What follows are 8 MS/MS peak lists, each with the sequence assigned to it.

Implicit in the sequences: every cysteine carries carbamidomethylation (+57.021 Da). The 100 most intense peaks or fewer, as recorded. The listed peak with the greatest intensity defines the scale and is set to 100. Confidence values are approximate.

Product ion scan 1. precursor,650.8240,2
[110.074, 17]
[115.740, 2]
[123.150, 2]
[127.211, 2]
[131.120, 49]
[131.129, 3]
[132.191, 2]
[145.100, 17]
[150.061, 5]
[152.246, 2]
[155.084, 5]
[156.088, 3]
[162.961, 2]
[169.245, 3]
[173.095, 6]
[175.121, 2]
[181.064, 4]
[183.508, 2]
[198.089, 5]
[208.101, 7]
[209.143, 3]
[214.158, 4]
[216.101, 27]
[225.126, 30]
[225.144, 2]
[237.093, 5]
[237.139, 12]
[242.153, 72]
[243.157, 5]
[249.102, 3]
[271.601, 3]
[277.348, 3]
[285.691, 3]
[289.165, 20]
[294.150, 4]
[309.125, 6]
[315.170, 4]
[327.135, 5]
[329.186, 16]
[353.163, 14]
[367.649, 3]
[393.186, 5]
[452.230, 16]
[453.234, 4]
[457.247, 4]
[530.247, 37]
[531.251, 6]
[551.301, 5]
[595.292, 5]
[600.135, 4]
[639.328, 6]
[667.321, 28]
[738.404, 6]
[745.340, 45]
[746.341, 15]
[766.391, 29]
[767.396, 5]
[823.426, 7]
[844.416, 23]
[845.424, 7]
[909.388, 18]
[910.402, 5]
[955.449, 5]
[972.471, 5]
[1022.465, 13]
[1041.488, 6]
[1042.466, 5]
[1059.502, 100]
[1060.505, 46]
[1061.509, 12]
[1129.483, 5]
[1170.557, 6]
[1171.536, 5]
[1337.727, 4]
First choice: IQSQVSQHVGSM
Confidence: confident, 99%
Modifications: none
From protein: Sterile alpha motif domain-containing protein 7 (SAMD7, Q7Z3H4)
Taxon: Homo sapiens
Precursor neutral mass: 1299.633 Da
Residues whose order the peaks leave open: I1-Q2, S6-Q7, V9-G10
Matched peaks:
- 110.074: imm H
- 150.061: y1
- 198.089: internal QS-H2O
- 209.143: internal HV-CO
- 214.158: a2
- 216.101: internal QS
- 225.126: b2-NH3
- 237.093: y2
- 237.139: internal HV
- 242.153: b2
- 243.157: b2 iso1
- 315.170: internal SQV
- 329.186: b3
- 353.163: internal SQH
- 393.186: y4
- 452.230: internal VSQH
- 453.234: internal VSQH iso1
- 457.247: b4
- 530.247: y5
- 531.251: y5 iso1
- 745.340: y7
- 746.341: y7 iso1
- 844.416: y8
- 845.424: y8 iso1
- 955.449: y9-NH3
- 972.471: y9
- 1041.488: y10-H2O
- 1059.502: y10
- 1060.505: y10 iso1
- 1061.509: y10 iso2

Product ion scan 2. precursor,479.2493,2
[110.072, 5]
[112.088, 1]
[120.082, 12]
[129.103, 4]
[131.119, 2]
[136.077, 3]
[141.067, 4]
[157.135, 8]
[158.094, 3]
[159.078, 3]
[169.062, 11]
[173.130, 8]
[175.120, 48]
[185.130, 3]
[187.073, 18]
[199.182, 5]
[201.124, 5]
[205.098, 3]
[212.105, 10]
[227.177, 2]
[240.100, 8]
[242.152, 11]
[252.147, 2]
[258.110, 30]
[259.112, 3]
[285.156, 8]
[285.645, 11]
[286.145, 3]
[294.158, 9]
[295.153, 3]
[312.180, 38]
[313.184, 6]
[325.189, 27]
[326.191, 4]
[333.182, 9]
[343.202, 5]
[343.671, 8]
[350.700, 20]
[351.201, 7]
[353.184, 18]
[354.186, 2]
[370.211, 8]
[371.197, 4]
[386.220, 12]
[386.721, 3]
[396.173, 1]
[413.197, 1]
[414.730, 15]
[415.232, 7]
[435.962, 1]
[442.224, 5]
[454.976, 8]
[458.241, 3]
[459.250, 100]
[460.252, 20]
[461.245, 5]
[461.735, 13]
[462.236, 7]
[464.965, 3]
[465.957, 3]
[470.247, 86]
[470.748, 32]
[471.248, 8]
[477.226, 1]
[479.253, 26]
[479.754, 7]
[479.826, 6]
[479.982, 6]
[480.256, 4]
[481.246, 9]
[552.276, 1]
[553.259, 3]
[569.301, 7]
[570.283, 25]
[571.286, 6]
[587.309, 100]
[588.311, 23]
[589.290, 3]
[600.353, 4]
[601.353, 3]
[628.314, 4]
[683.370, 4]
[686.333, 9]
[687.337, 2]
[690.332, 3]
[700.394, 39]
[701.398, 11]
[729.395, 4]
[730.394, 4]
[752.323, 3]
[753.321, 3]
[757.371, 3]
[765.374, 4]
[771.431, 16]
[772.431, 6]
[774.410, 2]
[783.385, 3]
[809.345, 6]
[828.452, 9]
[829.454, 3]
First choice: EGALQFHR
Confidence: confident, 99%
Modifications: none
From protein: Vasoactive intestinal polypeptide receptor 2 (VIPR2, P41587)
Taxon: Homo sapiens
Precursor neutral mass: 956.484 Da
Residues whose order the peaks leave open: none
Matched peaks:
- 110.072: imm H
- 112.088: imm R-NH3
- 120.082: imm F
- 157.135: internal AL-CO
- 158.094: y1-NH3
- 159.078: a2
- 169.062: b2-H2O
- 175.120: y1
- 185.130: internal AL
- 187.073: b2
- 240.100: b3-H2O
- 242.152: internal LQ
- 258.110: b3
- 259.112: b3 iso1
- 285.645: y4-NH3 2+
- 286.145: y4-NH3 2+ iso1
- 294.158: y4 2+
- 295.153: y2-NH3
- 312.180: y2
- 313.184: y2 iso1
- 343.202: a4
- 350.700: y5 2+
- 351.201: y5 2+ iso1
- 353.184: b4-H2O
- 354.186: b4-H2O iso1
- 370.211: internal GALQ
- 371.197: b4
- 386.220: y6 2+
- 386.721: y6 2+ iso1
- 413.197: internal QFH
- 414.730: y7 2+
- 415.232: y7 2+ iso1
- 442.224: y3-NH3
- 459.250: y3
- 460.252: y3 iso1
- 470.247: p-H2O 2+
- 470.748: p-H2O 2+ iso1
- 471.248: p-H2O 2+ iso2
- 479.253: p 2+
- 479.754: p 2+ iso1
- 480.256: p 2+ iso2
- 481.246: b5-H2O
- 569.301: y4-H2O
- 570.283: y4-NH3
- 571.286: y4-NH3 iso1
- 587.309: y4
- 588.311: y4 iso1
- 628.314: b6-H2O
- 683.370: y5-NH3
- 700.394: y5
- 701.398: y5 iso1
- 765.374: b7-H2O
- 771.431: y6
- 772.431: y6 iso1
- 783.385: b7
- 828.452: y7
- 829.454: y7 iso1

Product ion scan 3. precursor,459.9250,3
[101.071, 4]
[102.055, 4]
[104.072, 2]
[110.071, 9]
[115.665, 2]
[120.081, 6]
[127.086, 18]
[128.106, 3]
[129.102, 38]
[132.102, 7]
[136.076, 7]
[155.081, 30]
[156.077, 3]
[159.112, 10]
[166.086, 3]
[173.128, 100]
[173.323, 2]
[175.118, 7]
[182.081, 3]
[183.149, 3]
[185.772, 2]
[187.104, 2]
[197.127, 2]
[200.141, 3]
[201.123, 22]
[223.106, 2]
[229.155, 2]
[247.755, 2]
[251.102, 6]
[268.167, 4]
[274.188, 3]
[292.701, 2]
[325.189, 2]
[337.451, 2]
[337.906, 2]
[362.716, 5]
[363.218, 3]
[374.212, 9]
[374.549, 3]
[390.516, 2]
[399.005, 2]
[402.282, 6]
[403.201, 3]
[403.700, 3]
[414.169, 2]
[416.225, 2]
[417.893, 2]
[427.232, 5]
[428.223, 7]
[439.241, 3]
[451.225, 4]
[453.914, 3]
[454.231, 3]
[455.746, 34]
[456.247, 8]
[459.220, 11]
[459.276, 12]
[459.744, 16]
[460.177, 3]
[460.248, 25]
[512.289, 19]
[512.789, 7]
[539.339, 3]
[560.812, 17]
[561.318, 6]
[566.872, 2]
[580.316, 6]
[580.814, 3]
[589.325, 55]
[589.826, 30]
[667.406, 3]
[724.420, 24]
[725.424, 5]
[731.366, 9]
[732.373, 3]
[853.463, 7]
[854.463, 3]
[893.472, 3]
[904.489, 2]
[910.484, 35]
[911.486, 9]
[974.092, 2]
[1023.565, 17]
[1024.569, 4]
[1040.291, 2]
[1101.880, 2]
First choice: TVGPLGEGGAHKVR
Confidence: confident, 99%
Modifications: none
Precursor neutral mass: 1376.753 Da
Residues whose order the peaks leave open: T1-V2, G9-A10
Matched peaks:
- 102.055: imm E
- 110.071: imm H
- 127.086: internal GP-CO
- 155.081: internal GP
- 173.128: a2
- 175.118: y1
- 201.123: b2
- 268.167: internal GPL
- 274.188: y2
- 325.189: internal GPLG
- 362.716: y7 2+
- 363.218: y7 2+ iso1
- 374.212: y11 3+
- 374.549: y11 3+ iso1
- 402.282: y3
- 427.232: y8 2+
- 453.914: p-H2O 3+
- 454.231: internal PLGEG
- 455.746: y9 2+
- 456.247: y9 2+ iso1
- 512.289: y10 2+
- 512.789: y10 2+ iso1
- 539.339: y4
- 560.812: y11 2+
- 561.318: y11 2+ iso1
- 580.316: y12-H2O 2+
- 580.814: y12-H2O 2+ iso1
- 589.325: y12 2+
- 589.826: y12 2+ iso1
- 667.406: y6
- 724.420: y7
- 725.424: y7 iso1
- 853.463: y8
- 854.463: y8 iso1
- 910.484: y9
- 911.486: y9 iso1
- 1023.565: y10
- 1024.569: y10 iso1

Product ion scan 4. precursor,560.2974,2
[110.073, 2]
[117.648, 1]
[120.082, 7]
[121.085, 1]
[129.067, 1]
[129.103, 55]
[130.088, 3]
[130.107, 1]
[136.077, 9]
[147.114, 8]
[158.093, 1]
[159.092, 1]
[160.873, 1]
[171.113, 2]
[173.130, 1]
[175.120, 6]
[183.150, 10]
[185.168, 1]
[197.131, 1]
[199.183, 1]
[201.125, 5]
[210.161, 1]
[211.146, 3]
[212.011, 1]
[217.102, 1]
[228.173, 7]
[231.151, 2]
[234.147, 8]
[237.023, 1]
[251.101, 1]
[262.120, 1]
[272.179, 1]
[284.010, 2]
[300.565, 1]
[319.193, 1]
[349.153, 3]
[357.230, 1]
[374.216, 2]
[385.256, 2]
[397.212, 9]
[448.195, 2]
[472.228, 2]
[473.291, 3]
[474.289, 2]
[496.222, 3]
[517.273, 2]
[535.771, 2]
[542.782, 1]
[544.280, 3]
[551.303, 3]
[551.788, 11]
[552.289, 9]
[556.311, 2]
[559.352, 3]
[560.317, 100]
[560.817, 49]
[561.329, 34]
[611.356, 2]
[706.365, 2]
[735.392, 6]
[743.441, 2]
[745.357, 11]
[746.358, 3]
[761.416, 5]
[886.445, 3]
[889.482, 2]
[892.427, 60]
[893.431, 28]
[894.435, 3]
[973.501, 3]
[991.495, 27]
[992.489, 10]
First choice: KVFSNFYSK
Confidence: confident, 99%
Modifications: none
From protein: Vasoactive intestinal polypeptide receptor 2 (VIPR2, P41587)
Taxon: Homo sapiens
Precursor neutral mass: 1118.580 Da
Residues whose order the peaks leave open: S4-N5
Matched peaks:
- 120.082: imm F
- 121.085: imm F iso1
- 129.103: y1-H2O
- 130.088: y1-NH3
- 130.107: y1-H2O iso1
- 136.077: imm Y
- 147.114: y1
- 210.161: b2-H2O
- 211.146: b2-NH3
- 228.173: b2
- 234.147: y2
- 262.120: internal NF
- 349.153: internal FSN
- 357.230: b3-H2O
- 397.212: y3
- 496.222: internal FSNF
- 544.280: y4
- 551.788: p-NH3 2+
- 552.289: p-NH3 2+ iso1
- 706.365: b6-NH3
- 745.357: y6
- 746.358: y6 iso1
- 886.445: b7
- 892.427: y7
- 893.431: y7 iso1
- 894.435: y7 iso2
- 991.495: y8
- 992.489: y8 iso1

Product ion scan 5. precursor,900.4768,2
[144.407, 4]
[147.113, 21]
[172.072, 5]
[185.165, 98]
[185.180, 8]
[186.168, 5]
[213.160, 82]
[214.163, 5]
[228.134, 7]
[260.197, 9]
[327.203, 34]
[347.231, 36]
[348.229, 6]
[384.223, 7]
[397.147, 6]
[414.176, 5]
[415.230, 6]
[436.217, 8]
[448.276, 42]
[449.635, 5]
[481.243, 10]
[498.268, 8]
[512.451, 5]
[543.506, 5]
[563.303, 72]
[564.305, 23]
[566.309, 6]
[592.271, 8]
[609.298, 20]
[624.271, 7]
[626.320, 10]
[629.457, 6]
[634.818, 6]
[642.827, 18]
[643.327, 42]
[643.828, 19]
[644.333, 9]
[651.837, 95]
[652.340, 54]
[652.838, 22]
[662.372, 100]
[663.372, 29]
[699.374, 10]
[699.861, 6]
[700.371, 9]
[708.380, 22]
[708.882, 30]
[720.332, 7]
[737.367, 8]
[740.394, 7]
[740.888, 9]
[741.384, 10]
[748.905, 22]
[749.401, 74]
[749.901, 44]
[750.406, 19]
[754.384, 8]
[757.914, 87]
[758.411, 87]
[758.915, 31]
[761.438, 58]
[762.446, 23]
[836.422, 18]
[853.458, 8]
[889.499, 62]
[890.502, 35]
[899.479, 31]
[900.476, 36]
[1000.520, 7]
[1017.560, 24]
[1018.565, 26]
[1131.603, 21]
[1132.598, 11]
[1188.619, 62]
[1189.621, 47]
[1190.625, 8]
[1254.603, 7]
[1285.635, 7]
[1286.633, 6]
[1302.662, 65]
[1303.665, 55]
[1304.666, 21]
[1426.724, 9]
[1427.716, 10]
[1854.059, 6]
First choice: [Acetyl]-SRVLNGNQQVVDTSLK
Confidence: probable, 90%
Modifications: acetylation on the N-terminus
From protein: FMR1-interacting protein NUFIP2 (NUFIP2, Q7Z417)
Taxon: Homo sapiens
Precursor neutral mass: 1798.939 Da
Residues whose order the peaks leave open: S1-R2
Matched peaks:
- 147.113: y1
- 172.072: internal NG
- 185.165: internal VL-CO
- 186.168: internal VL-CO iso1
- 213.160: internal VL
- 214.163: internal VL iso1
- 228.134: internal LN
- 260.197: y2
- 327.203: internal VLN
- 347.231: y3
- 384.223: internal VLNG
- 414.176: internal NGNQ
- 448.276: y4
- 563.303: y5
- 564.305: y5 iso1
- 566.309: y10 2+
- 642.827: y12-H2O 2+
- 643.327: y12-NH3 2+
- 643.828: y12-NH3 2+ iso1
- 644.333: y12-NH3 2+ iso2
- 651.837: y12 2+
- 652.340: y12 2+ iso1
- 652.838: y12 2+ iso2
- 662.372: y6
- 663.372: y6 iso1
- 699.374: y13-H2O 2+
- 699.861: y13-NH3 2+
- 708.380: y13 2+
- 708.882: y13 2+ iso1
- 748.905: y14-H2O 2+
- 749.401: y14-NH3 2+
- 749.901: y14-NH3 2+ iso1
- 750.406: y14-NH3 2+ iso2
- 757.914: y14 2+
- 758.411: y14 2+ iso1
- 758.915: y14 2+ iso2
- 761.438: y7
- 762.446: y7 iso1
- 889.499: y8
- 890.502: y8 iso1
- 1017.560: y9
- 1018.565: y9 iso1
- 1131.603: y10
- 1132.598: y10 iso1
- 1188.619: y11
- 1189.621: y11 iso1
- 1190.625: y11 iso2
- 1285.635: y12-NH3
- 1286.633: y12-NH3 iso1
- 1302.662: y12
- 1303.665: y12 iso1
- 1304.666: y12 iso2

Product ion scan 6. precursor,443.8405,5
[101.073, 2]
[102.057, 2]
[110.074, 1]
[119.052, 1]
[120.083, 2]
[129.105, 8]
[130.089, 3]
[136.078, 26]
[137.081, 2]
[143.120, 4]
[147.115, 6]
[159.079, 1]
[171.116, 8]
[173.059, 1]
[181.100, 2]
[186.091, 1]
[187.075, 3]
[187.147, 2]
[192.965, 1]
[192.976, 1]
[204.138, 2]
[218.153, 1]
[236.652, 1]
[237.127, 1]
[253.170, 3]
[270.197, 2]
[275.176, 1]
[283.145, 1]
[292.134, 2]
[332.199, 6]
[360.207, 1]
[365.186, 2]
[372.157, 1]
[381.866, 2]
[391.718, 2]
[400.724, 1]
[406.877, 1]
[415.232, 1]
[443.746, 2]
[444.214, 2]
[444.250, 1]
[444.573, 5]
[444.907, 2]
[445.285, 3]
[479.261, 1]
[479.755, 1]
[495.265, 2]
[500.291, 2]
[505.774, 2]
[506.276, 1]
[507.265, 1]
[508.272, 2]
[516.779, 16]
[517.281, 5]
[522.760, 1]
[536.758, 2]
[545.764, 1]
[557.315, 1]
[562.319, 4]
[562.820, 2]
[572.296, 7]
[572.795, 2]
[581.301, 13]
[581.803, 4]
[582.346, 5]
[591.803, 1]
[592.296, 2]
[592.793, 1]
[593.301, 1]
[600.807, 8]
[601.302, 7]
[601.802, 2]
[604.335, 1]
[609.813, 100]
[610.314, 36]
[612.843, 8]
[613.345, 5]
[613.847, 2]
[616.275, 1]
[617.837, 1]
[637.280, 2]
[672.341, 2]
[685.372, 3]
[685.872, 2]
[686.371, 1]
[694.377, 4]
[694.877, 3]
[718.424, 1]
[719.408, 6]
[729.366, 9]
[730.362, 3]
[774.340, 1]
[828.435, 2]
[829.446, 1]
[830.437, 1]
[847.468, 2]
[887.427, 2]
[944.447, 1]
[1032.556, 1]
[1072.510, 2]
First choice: [Acetyl]-IPFNRLTIGEGQQHHLGGAK
Confidence: confident, 99%
Modifications: acetylation on the N-terminus
From protein: Fibrinogen gamma chain (FGG, P02679)
Taxon: Homo sapiens
Precursor neutral mass: 2214.166 Da
Residues whose order the peaks leave open: I1-I8, G11-Q12, H15-L16
Matched peaks:
- 101.073: imm Q
- 102.057: imm E
- 110.074: imm H
- 120.083: imm F
- 129.105: y1-H2O
- 130.089: y1-NH3
- 143.120: internal IG-CO
- 147.115: y1
- 159.079: internal GE-CO
- 171.116: internal IG
- 186.091: internal GQ
- 187.075: internal GE
- 218.153: y2
- 270.197: internal RL
- 275.176: y3
- 332.199: y4
- 360.207: y7 2+
- 372.157: internal GEGQ
- 406.877: y12 3+
- 479.755: y9-NH3 2+
- 516.779: y10 2+
- 517.281: y10 2+ iso1
- 572.296: y11-H2O 2+
- 572.795: y11-H2O 2+ iso1
- 581.301: y11 2+
- 581.803: y11 2+ iso1
- 582.346: y6
- 600.807: y12-H2O 2+
- 609.813: y12 2+
- 610.314: y12 2+ iso1
- 719.408: y7
- 830.437: y8-NH3
- 847.468: y8
- 1032.556: y10

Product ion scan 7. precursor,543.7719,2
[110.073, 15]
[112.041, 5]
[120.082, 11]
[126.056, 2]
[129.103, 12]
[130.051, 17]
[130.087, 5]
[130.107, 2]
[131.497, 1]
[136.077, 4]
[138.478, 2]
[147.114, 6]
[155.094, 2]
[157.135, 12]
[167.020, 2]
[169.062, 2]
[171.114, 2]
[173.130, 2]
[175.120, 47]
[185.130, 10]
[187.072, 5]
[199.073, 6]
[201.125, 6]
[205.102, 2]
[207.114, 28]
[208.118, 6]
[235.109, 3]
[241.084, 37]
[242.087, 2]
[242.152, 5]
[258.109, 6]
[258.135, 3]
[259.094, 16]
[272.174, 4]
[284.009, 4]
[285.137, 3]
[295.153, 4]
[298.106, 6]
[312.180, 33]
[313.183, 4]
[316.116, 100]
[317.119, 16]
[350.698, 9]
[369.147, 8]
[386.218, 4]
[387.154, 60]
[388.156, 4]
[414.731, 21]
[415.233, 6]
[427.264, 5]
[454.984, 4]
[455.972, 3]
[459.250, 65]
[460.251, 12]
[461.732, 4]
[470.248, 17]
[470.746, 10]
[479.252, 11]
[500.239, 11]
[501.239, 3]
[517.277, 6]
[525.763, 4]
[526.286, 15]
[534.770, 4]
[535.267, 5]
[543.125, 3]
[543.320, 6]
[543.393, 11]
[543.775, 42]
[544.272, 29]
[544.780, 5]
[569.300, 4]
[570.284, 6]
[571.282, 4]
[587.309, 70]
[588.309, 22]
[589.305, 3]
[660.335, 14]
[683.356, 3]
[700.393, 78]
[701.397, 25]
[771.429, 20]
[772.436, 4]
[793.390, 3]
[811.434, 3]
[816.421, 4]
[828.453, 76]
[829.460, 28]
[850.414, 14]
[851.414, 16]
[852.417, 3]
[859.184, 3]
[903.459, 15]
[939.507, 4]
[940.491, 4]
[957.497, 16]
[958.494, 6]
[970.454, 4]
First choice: [Acetyl]-SEGALQFHR
Confidence: confident, 99%
Modifications: acetylation on the N-terminus
From protein: Vasoactive intestinal polypeptide receptor 2 (VIPR2, P41587)
Taxon: Homo sapiens
Precursor neutral mass: 1085.529 Da
Residues whose order the peaks leave open: none
Matched peaks:
- 110.073: imm H
- 120.082: imm F
- 130.051: b1
- 157.135: internal AL-CO
- 169.062: internal EG-H2O
- 175.120: y1
- 185.130: internal AL
- 187.072: internal EG
- 241.084: b2-H2O
- 242.087: b2-H2O iso1
- 242.152: internal LQ
- 258.109: internal EGA
- 259.094: b2
- 285.137: internal FH
- 295.153: y2-NH3
- 298.106: b3-H2O
- 312.180: y2
- 313.183: y2 iso1
- 316.116: b3
- 317.119: b3 iso1
- 350.698: y5 2+
- 369.147: b4-H2O
- 386.218: y6 2+
- 387.154: b4
- 388.156: b4 iso1
- 414.731: y7 2+
- 415.233: y7 2+ iso1
- 459.250: y3
- 460.251: y3 iso1
- 470.248: y8-H2O 2+
- 470.746: y8-H2O 2+ iso1
- 479.252: y8 2+
- 500.239: b5
- 501.239: b5 iso1
- 534.770: p-H2O 2+
- 535.267: p-H2O 2+ iso1
- 543.775: p 2+
- 544.272: p 2+ iso1
- 569.300: y4-H2O
- 570.284: y4-NH3
- 571.282: y4-NH3 iso1
- 587.309: y4
- 588.309: y4 iso1
- 700.393: y5
- 701.397: y5 iso1
- 771.429: y6
- 772.436: y6 iso1
- 811.434: y7-NH3
- 828.453: y7
- 829.460: y7 iso1
- 957.497: y8
- 958.494: y8 iso1

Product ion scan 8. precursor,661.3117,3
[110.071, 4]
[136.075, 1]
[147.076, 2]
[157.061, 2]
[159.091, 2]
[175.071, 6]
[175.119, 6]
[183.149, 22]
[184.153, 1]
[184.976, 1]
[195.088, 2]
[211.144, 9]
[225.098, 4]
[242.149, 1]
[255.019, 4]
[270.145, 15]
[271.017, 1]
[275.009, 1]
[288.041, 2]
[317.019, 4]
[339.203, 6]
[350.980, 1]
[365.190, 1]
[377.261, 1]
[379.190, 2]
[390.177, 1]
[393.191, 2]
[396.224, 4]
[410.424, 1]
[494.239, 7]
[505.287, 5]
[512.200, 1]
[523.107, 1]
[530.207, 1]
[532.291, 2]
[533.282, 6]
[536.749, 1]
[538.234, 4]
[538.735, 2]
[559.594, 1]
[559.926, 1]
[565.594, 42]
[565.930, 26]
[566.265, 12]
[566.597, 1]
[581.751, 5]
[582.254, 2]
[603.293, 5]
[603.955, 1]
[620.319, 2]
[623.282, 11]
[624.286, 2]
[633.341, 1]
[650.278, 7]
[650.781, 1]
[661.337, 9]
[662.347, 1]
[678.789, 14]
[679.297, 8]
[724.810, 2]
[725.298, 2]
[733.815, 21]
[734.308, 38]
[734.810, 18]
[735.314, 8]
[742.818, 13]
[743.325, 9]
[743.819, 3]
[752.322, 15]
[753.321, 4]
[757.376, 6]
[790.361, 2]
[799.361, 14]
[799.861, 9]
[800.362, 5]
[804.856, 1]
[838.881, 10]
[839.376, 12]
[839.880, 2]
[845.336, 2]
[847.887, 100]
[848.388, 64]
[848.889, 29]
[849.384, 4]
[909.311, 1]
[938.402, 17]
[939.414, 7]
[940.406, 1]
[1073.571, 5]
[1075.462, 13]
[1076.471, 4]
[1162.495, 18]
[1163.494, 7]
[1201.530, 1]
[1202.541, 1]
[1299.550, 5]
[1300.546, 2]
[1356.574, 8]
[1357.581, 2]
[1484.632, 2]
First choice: SSIPIQGHSHWEETSMR
Confidence: confident, 99%
Modifications: none
From protein: Globoside alpha-1,3-N-acetylgalactosaminyltransferase 1 (GBGT1, Q8N5D6)
Taxon: Homo sapiens
Precursor neutral mass: 1980.913 Da
Residues whose order the peaks leave open: none
Matched peaks:
- 110.071: imm H
- 147.076: a2
- 157.061: b2-H2O
- 159.091: imm W
- 175.071: b2
- 175.119: y1
- 183.149: internal IP-CO
- 184.153: internal IP-CO iso1
- 195.088: internal GH
- 211.144: internal IP
- 225.098: internal HS
- 242.149: internal IQ
- 270.145: b3-H2O
- 339.203: internal PIQ
- 393.191: y3
- 396.224: internal PIQG
- 494.239: y4
- 533.282: internal PIQGH
- 538.234: y8 2+
- 538.735: y8 2+ iso1
- 565.594: y14 3+
- 565.930: y14 3+ iso1
- 566.265: y14 3+ iso2
- 566.597: y14 3+ iso3
- 581.751: y9 2+
- 582.254: y9 2+ iso1
- 603.293: y15 3+
- 623.282: y5
- 624.286: y5 iso1
- 650.278: y10 2+
- 650.781: y10 2+ iso1
- 678.789: y11 2+
- 679.297: y11 2+ iso1
- 733.815: y12-H2O 2+
- 734.308: y6-H2O
- 735.314: y6-H2O iso1
- 742.818: y12 2+
- 743.325: y12 2+ iso1
- 752.322: y6
- 753.321: y6 iso1
- 790.361: y13-H2O 2+
- 799.361: y13 2+
- 799.861: y13 2+ iso1
- 800.362: y13 2+ iso2
- 838.881: b15 2+
- 839.376: y14-NH3 2+
- 839.880: y14-NH3 2+ iso1
- 847.887: y14 2+
- 848.388: y14 2+ iso1
- 848.889: y14 2+ iso2
- 849.384: y14 2+ iso3
- 938.402: y7
- 939.414: y7 iso1
- 1075.462: y8
- 1076.471: y8 iso1
- 1162.495: y9
- 1163.494: y9 iso1
- 1299.550: y10
- 1300.546: y10 iso1
- 1356.574: y11
- 1357.581: y11 iso1
- 1484.632: y12

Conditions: Species of origin: Homo sapiens. Spectra were acquired by HCD fragmentation.